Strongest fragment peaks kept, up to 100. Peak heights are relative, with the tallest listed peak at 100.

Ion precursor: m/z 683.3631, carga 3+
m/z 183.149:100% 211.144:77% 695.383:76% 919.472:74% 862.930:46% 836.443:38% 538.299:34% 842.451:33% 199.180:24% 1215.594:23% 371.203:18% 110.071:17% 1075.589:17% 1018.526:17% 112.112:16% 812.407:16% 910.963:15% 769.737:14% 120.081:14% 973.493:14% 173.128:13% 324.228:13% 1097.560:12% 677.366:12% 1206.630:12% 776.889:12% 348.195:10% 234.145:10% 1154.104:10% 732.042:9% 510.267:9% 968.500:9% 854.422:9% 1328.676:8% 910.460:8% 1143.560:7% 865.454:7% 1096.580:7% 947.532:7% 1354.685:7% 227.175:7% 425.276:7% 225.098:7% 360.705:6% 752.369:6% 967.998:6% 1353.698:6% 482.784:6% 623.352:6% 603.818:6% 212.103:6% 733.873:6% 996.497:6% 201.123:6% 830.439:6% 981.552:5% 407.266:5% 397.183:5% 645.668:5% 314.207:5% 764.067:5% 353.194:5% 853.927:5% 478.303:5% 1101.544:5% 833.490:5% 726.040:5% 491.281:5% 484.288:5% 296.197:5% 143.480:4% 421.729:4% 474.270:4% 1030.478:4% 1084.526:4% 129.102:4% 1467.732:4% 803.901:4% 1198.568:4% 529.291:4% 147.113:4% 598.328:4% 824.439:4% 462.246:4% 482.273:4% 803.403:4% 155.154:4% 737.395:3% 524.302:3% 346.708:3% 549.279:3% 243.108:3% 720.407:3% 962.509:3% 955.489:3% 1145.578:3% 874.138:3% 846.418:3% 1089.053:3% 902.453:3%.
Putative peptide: [Delta:H(2)C(2)]-LALTASHINQMFPNIHSK - low, 50%
Fragment assignments: 110.071 = imm H | 112.112 = a1 | 120.081 = imm F | 129.102 = y1-H2O | 147.113 = y1 | 183.149 = a2 | 211.144 = b2 | 212.103 = PN internal | 225.098 = SH internal | 234.145 = y2 | 243.108 = NQ internal | 324.228 = b3 | 348.195 = y6(2+) | 353.194 = y3-H2O | 360.705 = b7(2+) | 371.203 = y3 | 397.183 = TASH internal | 407.266 = b4-H2O | 421.729 = y7(2+) | 425.276 = b4 | 462.246 = PNIH internal | 474.270 = b9(2+) | 478.303 = b5-H2O | 484.288 = y4 | 529.291 = b10-H2O(2+) | 538.299 = b10(2+) | 549.279 = PNIHS internal | 598.328 = y5 | 603.818 = b11(2+) | 695.383 = y6 | 720.407 = b7 | 776.889 = y13(2+) | 803.403 = y14-H2O(2+) | 803.901 = y14-H2O(2+) 13C | 812.407 = y14(2+) | 824.439 = y7-H2O | 830.439 = b15-H2O(2+) | 833.490 = b8 | 842.451 = y7 | 853.927 = y15-H2O(2+) | 854.422 = y15-NH3(2+) | 862.930 = y15(2+) | 910.460 = y16-H2O(2+) | 910.963 = y16-NH3(2+) | 919.472 = y16(2+) | 947.532 = b9 | 955.489 = y8-H2O | 973.493 = y8 | 1075.589 = b10 | 1084.526 = y9-NH3 | 1101.544 = y9 | 1198.568 = y10-NH3 | 1206.630 = b11 | 1215.594 = y10 | 1328.676 = y11 | 1353.698 = b12

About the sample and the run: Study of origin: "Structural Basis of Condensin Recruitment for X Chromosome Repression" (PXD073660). The sample derives from Caenorhabditis elegans. Conditions of this sample: treatment: BS3 cross-linking; dose: 0.5 mM BS3; extract: in-gel trypsin digest of cross-linked bands. Protease for the digest: trypsin. Tandem mass spectra were obtained on Orbitrap Ascend.